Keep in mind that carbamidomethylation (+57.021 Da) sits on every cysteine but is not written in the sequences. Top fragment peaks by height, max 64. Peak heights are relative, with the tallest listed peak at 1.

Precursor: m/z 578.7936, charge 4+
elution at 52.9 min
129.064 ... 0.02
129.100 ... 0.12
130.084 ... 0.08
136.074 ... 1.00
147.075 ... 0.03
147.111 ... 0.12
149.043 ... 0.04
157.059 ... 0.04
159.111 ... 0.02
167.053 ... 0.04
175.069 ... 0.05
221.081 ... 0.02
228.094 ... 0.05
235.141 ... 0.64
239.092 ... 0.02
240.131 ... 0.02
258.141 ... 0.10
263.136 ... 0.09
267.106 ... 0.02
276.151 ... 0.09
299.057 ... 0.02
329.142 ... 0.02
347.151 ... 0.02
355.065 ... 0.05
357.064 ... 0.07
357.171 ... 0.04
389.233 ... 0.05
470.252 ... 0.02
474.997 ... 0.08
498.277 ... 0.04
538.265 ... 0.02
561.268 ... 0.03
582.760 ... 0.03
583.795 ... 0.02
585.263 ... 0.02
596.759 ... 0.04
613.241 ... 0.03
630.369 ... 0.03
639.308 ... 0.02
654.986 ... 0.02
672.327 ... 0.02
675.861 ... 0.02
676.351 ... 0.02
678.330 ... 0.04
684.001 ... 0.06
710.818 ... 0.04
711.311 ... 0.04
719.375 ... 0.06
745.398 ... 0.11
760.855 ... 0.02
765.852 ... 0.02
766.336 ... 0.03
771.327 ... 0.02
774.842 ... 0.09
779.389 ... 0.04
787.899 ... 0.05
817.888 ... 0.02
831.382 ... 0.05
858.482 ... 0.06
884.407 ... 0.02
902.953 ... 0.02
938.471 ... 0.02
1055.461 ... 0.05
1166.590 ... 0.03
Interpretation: YVSSATEHSAIGNHIDQLIEK 99%
Chemical formula: C100H158N28O35
Calculated mass: 2311.1444 Da
Precursor error: +0.4 ppm
Explained intensity: 72%
Bond coverage: 15 of 20
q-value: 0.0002
Measured neutral mass: 2311.145 Da
Order taken from the database: Y1-V2, T6-E7, A10-I11, G12-N13, Q17-L18
Assignments: 129.100 -> y1-H2O; 130.084 -> y1-NH3; 136.074 -> Y immonium; 147.075 -> int. SS-CO; 147.111 -> y1; 157.059 -> int. SS-H2O; 175.069 -> int. SS; 235.141 -> a2; 258.141 -> y2-H2O; 263.136 -> b2; 267.106 -> int. EH; 276.151 -> y2; 347.151 -> int. SSAT; 357.171 -> int. IDQ; 389.233 -> y3; 470.252 -> int. IDQL; 498.277 -> y8²⁺; 630.369 -> y5; 654.986 -> y18³⁺; 675.861 -> y12²⁺; 684.001 -> y19³⁺; 719.375 -> y13²⁺; 745.398 -> y6; 779.389 -> y14-NH3²⁺; 787.899 -> y14²⁺; 858.482 -> y7; 902.953 -> y16²⁺; 938.471 -> y17²⁺; 1166.590 -> y10

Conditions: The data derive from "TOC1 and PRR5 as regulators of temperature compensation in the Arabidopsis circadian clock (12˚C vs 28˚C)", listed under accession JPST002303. Organism(s): Arabidopsis thaliana. Proteolysis was carried out with trypsin. Precursors were fragmented using HCD; instrument: Orbitrap Exploris 480.